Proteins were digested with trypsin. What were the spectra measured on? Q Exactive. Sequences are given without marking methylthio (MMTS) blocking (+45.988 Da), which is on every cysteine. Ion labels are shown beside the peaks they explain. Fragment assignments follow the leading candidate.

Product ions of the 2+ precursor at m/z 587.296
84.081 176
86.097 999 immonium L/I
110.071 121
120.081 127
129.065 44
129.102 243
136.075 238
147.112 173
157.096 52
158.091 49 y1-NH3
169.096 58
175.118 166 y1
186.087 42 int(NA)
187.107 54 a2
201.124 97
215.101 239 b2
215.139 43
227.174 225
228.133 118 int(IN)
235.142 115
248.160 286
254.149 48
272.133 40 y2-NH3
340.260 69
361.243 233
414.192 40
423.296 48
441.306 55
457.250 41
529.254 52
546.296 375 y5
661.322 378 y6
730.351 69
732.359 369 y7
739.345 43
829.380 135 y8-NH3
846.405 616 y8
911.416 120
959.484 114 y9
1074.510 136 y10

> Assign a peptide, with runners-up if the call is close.
VDINADSAVNR [0.99]